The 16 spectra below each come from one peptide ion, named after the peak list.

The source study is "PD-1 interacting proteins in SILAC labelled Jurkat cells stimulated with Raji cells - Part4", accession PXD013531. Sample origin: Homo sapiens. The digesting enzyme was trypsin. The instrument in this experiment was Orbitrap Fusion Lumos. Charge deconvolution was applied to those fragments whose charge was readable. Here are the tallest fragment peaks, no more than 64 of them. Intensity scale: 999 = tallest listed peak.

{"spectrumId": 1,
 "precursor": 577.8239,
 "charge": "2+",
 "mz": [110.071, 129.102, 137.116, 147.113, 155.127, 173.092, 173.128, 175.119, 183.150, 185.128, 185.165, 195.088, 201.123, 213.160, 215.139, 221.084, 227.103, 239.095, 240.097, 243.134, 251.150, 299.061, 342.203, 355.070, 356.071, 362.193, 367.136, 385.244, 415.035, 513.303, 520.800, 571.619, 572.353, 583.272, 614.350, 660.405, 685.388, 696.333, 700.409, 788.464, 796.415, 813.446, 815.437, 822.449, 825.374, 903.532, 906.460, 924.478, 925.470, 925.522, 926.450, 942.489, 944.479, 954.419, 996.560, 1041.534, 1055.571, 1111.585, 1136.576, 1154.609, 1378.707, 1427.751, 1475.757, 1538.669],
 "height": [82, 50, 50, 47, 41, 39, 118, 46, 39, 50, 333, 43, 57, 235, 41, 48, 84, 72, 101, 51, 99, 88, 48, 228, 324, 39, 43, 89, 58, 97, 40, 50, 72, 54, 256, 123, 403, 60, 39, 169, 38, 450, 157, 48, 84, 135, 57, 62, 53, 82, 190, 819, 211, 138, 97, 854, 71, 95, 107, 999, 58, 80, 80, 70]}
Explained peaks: 185.128 is y1 +R[+10.0083], 385.244 is y3 +SL, 513.303 is y4 +Q, 614.350 is y5 +T, 685.388 is y6 +A, 813.446 is y7 +Q, 942.489 is y8 +E, 1055.571 is y9 +L, 213.160 is b2 +VL, 342.203 is b3 +E, 796.415 is y7-NH3, 924.478 is y8-H2O, 925.470 is y8-NH3, 185.165 is a2
Best match: VLEQATQSLR[+10.0083] - confident, 99%
Organism: Homo sapiens

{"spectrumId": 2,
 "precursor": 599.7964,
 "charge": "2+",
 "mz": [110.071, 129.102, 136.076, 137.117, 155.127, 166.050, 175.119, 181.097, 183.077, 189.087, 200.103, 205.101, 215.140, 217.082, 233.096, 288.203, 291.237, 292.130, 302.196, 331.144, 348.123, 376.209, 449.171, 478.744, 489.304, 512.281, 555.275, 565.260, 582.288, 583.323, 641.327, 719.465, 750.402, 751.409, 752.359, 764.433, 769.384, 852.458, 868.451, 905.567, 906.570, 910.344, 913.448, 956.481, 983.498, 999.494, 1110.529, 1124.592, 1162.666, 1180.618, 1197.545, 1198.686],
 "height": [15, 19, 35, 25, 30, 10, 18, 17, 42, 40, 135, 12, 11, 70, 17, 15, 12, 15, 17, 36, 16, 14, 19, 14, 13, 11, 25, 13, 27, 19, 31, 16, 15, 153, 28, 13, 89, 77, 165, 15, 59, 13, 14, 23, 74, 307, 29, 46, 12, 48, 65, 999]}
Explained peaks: 155.127 is y1 +K[+8.0142], 512.281 is y4 +DLE, 641.327 is y5 +E, 769.384 is y6 +Q, 868.451 is y7 +V, 999.494 is y8 +M, 200.103 is b2 +AQ, 331.144 is b3 +M, 137.117 is y1-H2O, 752.359 is y6-NH3, 1110.529 is y9-NH3, 555.275 is y9-H2O++, 183.077 is b2-NH3
Best match: AQMVQEDLEK[+8.0142] - confident, 99%
Organism: Homo sapiens

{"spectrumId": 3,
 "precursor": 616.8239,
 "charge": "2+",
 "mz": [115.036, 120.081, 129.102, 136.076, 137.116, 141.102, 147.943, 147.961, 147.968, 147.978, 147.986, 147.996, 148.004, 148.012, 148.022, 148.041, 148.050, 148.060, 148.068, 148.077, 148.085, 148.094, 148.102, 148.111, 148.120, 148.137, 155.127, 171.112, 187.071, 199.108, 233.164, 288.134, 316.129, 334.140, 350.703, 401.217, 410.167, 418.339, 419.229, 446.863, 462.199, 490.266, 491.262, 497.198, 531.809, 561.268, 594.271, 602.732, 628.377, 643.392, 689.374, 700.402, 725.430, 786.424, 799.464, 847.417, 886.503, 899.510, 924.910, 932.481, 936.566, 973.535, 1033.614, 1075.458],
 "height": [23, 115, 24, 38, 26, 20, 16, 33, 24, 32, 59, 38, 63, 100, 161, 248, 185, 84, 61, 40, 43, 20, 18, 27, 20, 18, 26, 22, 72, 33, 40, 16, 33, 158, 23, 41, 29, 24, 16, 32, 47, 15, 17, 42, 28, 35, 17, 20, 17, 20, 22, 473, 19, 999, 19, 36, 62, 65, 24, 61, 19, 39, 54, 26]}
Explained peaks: 155.127 is y1 +K[+8.0142], 689.374 is y6, 786.424 is y7 +P, 899.510 is y8 +I, 187.071 is b2 +EG, 334.140 is b3 +F, 137.116 is y1-H2O, 316.129 is b3-H2O, 462.199 is internal-PSNY, 561.268 is internal-PSNYV, 120.081 is immonium F, 136.076 is immonium Y
Best match: EGFIPSNYVAK[+8.0142] - confident, 99%
Organism: Homo sapiens

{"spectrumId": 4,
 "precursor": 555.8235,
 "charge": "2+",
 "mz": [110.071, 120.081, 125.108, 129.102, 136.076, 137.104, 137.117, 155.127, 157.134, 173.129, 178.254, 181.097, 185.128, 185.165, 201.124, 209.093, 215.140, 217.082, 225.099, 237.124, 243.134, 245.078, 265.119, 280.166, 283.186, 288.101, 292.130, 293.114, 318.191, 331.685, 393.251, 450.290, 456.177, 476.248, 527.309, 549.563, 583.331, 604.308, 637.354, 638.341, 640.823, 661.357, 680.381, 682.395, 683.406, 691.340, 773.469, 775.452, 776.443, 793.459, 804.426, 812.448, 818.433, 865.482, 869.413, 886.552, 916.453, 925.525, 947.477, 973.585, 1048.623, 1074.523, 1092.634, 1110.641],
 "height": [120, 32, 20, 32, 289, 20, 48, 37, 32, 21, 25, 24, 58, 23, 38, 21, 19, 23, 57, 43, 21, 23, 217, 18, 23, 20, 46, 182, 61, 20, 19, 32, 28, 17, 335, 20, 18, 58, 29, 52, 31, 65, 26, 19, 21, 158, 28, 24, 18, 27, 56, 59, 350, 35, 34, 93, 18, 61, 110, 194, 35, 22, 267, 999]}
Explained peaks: 155.127 is y1 +K[+8.0142], 318.191 is y2 +Y, 773.469 is y6, 886.552 is y7 +L, 973.585 is y8 +S, 225.099 is b2 +HS, 680.381 is b6, 793.459 is b7 +L, 137.117 is y1-H2O, 331.685 is b6-H2O++, 775.452 is b7-H2O, 1110.641 is parent, 110.071 is immonium H, 136.076 is immonium Y
Best match: HSLLQTLYK[+8.0142] - fairly confident, 85%
Organism: Homo sapiens

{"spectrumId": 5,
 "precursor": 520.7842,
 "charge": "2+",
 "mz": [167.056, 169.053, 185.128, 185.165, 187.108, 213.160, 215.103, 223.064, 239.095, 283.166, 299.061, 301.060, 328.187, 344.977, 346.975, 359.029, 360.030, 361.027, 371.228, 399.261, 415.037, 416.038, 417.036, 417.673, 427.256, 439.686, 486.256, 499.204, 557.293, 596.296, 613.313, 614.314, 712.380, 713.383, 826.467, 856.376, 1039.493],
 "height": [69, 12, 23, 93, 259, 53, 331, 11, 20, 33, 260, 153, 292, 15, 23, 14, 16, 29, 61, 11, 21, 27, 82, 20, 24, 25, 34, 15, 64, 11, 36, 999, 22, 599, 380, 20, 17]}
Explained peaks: 185.128 is y1 +R[+10.0083], 371.228 is y3 +SV, 486.256 is y4 +D, 557.293 is y5 +A, 614.314 is y6 +G, 713.383 is y7 +V, 826.467 is y8 +L, 215.103 is b2 +DV, 328.187 is b3 +L, 427.256 is b4 +V, 187.108 is a2, 399.261 is a4, 185.165 is internal-VL-CO, 213.160 is internal-VL
Best match: DVLVGADSVR[+10.0083] - confident, 99%
Organism: Homo sapiens

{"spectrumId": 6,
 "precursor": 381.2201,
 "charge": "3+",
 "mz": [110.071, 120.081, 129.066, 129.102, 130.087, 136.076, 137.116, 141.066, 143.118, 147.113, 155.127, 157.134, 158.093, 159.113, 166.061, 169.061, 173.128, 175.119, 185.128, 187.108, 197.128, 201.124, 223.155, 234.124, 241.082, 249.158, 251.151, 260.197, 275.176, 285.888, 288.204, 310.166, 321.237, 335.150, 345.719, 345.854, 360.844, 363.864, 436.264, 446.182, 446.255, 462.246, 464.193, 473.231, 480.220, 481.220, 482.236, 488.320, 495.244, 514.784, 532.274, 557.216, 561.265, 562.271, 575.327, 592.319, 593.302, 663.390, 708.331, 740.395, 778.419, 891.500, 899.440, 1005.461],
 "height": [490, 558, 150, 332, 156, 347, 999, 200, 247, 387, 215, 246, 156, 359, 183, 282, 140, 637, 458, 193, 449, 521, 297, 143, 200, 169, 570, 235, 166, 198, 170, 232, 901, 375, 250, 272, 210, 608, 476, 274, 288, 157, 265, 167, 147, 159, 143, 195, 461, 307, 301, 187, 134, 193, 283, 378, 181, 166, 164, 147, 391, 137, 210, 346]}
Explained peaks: 185.128 is y1 +R[+10.0083], 321.237 is y2 +K[+8.0142], 436.264 is y3 +D, 275.176 is y4++ +L, 663.390 is y5 +N, 778.419 is y6 +D, 891.500 is y7 +L, 446.255 is y7++, 514.784 is y8++ +H, 251.151 is b2 +IH, 593.302 is b5 +LDN, 223.155 is a2, 480.220 is internal-HLDN, 110.071 is immonium H
Best match: IHLDNLDK[+8.0142]R[+10.0083] - confident, 99%
Organism: Homo sapiens

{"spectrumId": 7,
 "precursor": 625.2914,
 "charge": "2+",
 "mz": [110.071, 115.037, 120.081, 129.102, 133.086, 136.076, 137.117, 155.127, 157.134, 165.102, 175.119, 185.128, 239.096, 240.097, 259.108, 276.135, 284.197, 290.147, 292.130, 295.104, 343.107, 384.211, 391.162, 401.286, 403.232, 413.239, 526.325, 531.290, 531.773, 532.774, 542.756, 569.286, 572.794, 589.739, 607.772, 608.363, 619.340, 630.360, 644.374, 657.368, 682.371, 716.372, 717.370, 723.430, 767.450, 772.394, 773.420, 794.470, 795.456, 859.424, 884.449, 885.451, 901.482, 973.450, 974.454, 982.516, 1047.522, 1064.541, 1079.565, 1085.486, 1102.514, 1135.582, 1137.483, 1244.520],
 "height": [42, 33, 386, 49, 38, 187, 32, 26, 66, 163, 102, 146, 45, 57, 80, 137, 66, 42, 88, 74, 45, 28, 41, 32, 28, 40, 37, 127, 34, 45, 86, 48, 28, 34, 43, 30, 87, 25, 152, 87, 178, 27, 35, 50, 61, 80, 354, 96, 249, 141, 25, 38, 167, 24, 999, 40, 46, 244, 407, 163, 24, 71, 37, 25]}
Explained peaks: 185.128 is y1 +R[+10.0083], 284.197 is y2 +V, 413.239 is y3 +E, 526.325 is y4 +L, 657.368 is y5 +M, 772.394 is y6 +D, 859.424 is y7 +S, 974.454 is y8 +D, 1102.514 is y9 +Q, 276.135 is b2 +FQ, 391.162 is b3 +D, 1085.486 is y9-NH3, 542.756 is y9-H2O++, 259.108 is b2-NH3, 120.081 is immonium F
Best match: FQDSDMLEVR[+10.0083] - confident, 99%
Organism: Homo sapiens

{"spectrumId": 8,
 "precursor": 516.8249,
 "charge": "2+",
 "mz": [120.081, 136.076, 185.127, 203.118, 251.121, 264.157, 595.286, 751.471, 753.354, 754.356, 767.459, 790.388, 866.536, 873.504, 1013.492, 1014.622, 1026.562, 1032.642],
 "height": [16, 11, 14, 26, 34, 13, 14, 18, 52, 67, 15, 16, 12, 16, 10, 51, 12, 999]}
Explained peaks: 185.127 is y1 +R[+10.0083], 767.459 is y7, 866.536 is y8 +V, 751.471 is b7, 1032.642 is parent
Best match: R[+10.0083]VTIASLPR[+10.0083] - fairly confident, 85%
Organism: Homo sapiens

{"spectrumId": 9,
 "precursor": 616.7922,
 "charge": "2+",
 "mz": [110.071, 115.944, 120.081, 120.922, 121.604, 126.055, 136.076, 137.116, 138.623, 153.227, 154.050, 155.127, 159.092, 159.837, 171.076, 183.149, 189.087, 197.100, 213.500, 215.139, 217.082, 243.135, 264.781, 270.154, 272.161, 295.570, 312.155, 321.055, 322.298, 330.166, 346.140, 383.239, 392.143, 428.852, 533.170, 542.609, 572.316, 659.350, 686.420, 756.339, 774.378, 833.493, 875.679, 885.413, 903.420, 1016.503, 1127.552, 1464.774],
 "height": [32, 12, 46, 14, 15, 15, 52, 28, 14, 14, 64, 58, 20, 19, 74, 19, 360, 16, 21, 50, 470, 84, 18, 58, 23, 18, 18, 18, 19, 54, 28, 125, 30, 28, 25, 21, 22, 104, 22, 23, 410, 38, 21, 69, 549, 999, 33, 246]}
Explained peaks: 155.127 is y1 +K[+8.0142], 270.154 is y2 +D, 383.239 is y3 +L, 659.350 is y5 +FE, 774.378 is y6 +D, 903.420 is y7 +E, 1016.503 is y8 +L, 217.082 is b2 +SE, 330.166 is b3 +L, 137.116 is y1-H2O, 885.413 is y7-H2O, 312.155 is b3-H2O, 189.087 is a2, 215.139 is internal-EL-CO, 243.135 is internal-EL, 392.143 is internal-EDF, 120.081 is immonium F
Best match: SELEDFELDK[+8.0142] - confident, 99%
Organism: Homo sapiens

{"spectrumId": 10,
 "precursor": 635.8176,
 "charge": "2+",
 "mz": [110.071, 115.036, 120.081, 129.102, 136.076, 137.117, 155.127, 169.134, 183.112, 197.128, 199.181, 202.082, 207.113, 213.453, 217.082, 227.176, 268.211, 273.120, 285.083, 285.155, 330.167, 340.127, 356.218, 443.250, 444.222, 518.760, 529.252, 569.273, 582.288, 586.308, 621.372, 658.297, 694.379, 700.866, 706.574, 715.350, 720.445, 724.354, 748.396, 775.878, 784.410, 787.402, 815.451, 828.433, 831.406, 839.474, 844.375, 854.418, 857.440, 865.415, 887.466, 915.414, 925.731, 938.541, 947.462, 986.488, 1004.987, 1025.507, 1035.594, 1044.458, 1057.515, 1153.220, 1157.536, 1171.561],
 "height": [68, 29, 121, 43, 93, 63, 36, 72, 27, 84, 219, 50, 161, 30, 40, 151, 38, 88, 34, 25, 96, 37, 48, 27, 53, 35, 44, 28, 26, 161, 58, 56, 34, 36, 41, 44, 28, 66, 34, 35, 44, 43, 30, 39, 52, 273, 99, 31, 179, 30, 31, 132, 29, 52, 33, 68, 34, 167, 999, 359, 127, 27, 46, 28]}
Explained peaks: 155.127 is y1 +K[+8.0142], 529.252 is y4 +MNE, 658.297 is y5 +E, 844.375 is y6 +W, 915.414 is y7 +A, 1044.458 is y8 +E, 1157.536 is y9 +L, 227.176 is b2 +IL, 356.218 is b3 +E, 137.117 is y1-H2O, 199.181 is a2
Best match: ILEAWEMNEK[+8.0142] - confident, 99%
Organism: Homo sapiens

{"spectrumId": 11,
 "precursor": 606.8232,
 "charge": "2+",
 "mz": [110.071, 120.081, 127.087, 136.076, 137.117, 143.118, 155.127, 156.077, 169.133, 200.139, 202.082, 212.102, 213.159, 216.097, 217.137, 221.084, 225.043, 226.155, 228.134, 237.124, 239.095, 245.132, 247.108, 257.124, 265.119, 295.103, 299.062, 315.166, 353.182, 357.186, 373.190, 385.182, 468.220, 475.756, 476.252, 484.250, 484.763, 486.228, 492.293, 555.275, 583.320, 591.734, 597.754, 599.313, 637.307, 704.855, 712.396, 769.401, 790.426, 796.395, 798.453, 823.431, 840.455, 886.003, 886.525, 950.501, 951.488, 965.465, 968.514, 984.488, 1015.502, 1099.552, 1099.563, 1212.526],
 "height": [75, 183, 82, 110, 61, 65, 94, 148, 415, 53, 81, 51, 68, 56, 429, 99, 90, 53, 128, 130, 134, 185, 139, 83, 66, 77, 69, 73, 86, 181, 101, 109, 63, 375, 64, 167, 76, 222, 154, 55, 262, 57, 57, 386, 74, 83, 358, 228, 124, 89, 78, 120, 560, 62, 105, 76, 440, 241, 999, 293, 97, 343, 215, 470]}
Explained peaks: 155.127 is y1 +K[+8.0142], 357.186 is y3 +SD, 486.228 is y4 +E, 599.313 is y5 +L, 712.396 is y6 +L, 840.455 is y7 +Q, 968.514 is y8 +Q, 484.763 is y8++, 1099.552 is y9 +M, 245.132 is b2 +LM, 373.190 is b3 +Q, 137.117 is y1-H2O, 468.220 is y4-H2O, 823.431 is y7-NH3, 950.501 is y8-H2O, 951.488 is y8-NH3, 475.756 is y8-H2O++, 476.252 is y8-NH3++, 217.137 is a2, 257.124 is internal-QQ
Best match: LMQQLLESDK[+8.0142] - confident, 99%
Organism: Homo sapiens

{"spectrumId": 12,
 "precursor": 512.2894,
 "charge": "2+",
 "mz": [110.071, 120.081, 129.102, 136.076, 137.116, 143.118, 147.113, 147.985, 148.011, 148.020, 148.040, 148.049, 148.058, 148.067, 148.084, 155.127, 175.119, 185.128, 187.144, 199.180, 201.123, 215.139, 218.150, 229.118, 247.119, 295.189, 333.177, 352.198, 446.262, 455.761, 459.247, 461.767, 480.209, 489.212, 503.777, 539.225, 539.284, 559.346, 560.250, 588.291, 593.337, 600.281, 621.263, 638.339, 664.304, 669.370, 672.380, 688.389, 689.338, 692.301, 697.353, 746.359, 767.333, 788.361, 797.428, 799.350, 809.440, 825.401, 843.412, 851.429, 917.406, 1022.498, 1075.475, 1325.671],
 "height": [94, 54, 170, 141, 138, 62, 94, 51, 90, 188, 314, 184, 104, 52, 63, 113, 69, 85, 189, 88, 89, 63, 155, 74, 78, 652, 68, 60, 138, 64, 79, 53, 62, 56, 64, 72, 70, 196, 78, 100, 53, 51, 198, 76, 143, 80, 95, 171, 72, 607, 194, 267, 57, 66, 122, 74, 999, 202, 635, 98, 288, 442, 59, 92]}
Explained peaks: 155.127 is y1 +K[+8.0142], 672.380 is y5, 809.440 is y6 +H, 461.767 is y7++ +L, 215.139 is b2 +TL, 352.198 is b3 +H, 593.337 is b5 +QI, 137.116 is y1-H2O, 187.144 is a2, 503.777 is parent-NH3++, 110.071 is immonium H, 120.081 is immonium F
Best match: TLHQIFEK[+8.0142] - confident, 98%
Organism: Homo sapiens

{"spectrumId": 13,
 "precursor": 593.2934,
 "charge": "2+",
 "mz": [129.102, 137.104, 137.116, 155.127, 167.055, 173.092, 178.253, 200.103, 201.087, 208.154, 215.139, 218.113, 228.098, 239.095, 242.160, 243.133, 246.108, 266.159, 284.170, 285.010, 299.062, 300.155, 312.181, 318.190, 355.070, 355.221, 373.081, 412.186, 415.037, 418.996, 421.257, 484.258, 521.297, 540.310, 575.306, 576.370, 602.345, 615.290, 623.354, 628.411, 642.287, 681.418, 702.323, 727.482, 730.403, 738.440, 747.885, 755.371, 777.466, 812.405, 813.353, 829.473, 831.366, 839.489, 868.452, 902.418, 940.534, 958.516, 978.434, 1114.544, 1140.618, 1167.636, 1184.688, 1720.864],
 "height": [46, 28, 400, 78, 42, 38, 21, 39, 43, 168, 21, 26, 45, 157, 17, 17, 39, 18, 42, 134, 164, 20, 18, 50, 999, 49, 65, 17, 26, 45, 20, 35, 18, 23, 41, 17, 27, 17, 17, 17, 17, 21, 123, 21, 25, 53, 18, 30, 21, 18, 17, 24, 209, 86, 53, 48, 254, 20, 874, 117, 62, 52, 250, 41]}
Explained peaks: 155.127 is y1 +K[+8.0142], 284.170 is y2 +E, 615.290 is y5 +MAE, 831.366 is y7 +ES, 978.434 is y8 +F, 1114.544 is y9 +K[+8.0142], 208.154 is b2 +AK[+8.0142], 355.221 is b3 +F, 902.418 is b8, 137.116 is y1-H2O, 266.159 is y2-H2O, 813.353 is y7-H2O, 755.371 is b7-H2O
Best match: AK[+8.0142]FESMAEEK[+8.0142] - confident, 99%
Organism: Homo sapiens

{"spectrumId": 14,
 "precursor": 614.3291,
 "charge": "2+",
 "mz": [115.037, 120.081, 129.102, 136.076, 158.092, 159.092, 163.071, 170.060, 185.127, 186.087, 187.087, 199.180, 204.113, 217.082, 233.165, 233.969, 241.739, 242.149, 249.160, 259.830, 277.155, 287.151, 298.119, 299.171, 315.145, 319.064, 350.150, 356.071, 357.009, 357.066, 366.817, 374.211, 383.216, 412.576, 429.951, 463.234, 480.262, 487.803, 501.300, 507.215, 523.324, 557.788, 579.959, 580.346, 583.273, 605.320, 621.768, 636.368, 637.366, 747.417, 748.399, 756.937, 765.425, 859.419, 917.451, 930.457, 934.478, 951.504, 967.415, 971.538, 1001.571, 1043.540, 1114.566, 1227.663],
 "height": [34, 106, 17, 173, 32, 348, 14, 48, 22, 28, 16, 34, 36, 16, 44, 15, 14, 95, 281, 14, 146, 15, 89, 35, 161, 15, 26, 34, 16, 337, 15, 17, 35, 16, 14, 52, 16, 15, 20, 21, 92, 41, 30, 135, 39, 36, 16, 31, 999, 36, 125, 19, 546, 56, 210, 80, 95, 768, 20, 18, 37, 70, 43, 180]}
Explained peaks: 185.127 is y1 +R[+10.0083], 242.149 is y2 +G, 523.324 is y5 +PAL, 580.346 is y6 +G, 637.366 is y7 +G, 765.425 is y8 +Q, 383.216 is y8++, 951.504 is y9 +W, 1114.566 is y10 +Y, 557.788 is y10++, 277.155 is b2 +LY, 463.234 is b3 +W, 1043.540 is b10, 748.399 is y8-NH3, 934.478 is y9-NH3, 249.160 is a2, 605.320 is parent-H2O++, 158.092 is internal-QG-CO, 186.087 is internal-QG, 287.151 is internal-WQ-CO, 315.145 is internal-WQ, 350.150 is internal-YW, 136.076 is immonium Y, 159.092 is immonium W
Best match: LYWQGGPALGR[+10.0083] - confident, 99%
Organism: Homo sapiens

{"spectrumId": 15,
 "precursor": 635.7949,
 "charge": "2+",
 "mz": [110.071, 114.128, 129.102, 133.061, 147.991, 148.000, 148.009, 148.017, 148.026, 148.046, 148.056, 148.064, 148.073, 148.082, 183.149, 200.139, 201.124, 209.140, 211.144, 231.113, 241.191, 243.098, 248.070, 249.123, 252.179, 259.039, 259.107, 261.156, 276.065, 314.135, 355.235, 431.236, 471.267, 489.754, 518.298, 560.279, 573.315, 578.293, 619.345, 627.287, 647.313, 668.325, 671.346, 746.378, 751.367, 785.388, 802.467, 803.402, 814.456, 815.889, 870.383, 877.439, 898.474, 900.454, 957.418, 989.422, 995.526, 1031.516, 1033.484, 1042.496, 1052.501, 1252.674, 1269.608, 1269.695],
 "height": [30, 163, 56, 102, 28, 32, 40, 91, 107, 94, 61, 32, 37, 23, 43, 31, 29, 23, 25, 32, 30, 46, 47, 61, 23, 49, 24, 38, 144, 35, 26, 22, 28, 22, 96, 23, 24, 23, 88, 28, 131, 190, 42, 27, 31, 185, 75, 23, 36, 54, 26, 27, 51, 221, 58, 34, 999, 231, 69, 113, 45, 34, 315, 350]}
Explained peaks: 471.267 is y5, 671.346 is y7 +AE, 785.388 is y8 +N, 898.474 is y9 +L, 995.526 is y10 +P, 276.065 is b2 +DC[+57.0215], 489.754 is y10-NH3++, 248.070 is a2, 627.287 is parent-NH3++
Best match: DC[+57.0215]PLNAEAASSK[+8.0142] - confident, 99%
Organism: Homo sapiens

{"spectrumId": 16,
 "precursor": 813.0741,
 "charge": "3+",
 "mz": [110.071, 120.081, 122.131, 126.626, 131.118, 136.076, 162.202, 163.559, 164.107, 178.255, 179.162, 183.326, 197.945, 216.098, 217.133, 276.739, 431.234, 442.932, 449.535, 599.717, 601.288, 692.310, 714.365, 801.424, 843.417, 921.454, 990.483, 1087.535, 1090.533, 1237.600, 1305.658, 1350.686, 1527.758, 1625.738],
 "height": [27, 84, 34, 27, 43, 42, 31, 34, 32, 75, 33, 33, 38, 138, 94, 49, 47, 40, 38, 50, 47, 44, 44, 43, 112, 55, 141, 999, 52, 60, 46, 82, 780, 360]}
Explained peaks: 601.288 is y5, 714.365 is y6 +L, 843.417 is y7 +E, 990.483 is y8 +F, 1087.535 is y9 +P, 216.098 is b2 +TN, 1090.533 is b9, 1237.600 is b10 +F, 1350.686 is b11 +L, 120.081 is immonium F, 136.076 is immonium Y
Best match: TNFIEADK[+8.0142]YFLPFELAC[+57.0215]QSK[+8.0142] - fairly confident, 90%
Organism: Homo sapiens